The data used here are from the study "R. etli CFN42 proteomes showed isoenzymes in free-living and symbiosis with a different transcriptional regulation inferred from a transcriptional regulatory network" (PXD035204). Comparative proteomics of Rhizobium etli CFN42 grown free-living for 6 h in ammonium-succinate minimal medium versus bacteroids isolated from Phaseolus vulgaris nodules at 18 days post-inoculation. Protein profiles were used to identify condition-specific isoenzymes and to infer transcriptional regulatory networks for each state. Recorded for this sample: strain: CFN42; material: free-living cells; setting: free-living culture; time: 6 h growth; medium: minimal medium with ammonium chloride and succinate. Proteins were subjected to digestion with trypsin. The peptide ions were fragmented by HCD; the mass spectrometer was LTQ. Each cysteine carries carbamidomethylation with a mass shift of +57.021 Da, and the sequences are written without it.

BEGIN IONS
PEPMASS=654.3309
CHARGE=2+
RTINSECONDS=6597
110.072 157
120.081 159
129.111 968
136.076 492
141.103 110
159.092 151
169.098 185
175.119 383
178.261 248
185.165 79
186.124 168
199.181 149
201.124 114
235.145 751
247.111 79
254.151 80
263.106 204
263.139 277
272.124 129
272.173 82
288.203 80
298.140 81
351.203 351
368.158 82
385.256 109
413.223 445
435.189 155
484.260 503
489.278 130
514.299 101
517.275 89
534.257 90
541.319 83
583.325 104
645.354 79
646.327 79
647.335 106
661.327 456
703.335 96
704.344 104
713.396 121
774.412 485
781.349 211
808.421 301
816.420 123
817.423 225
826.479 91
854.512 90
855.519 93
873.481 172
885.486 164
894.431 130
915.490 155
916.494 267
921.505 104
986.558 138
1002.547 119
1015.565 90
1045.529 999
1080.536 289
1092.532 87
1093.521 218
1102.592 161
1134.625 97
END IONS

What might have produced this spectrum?
YVGDVIGDLNSR
ID confidence: 99%
Competing matches: none close

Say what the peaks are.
{"136.076": "immonium Y", "175.119": "y1", "235.145": "a2", "263.139": "b2", "272.124": "internal VGD", "435.189": "b4", "489.278": "y4", "534.257": "b5", "647.335": "b6", "661.327": "y6", "774.412": "y7", "873.481": "y8", "1045.529": "y10"}

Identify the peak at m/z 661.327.
The peak at m/z 661.327 comes from y6, that is, the last 6 residues (GDLNSR), charge 1+.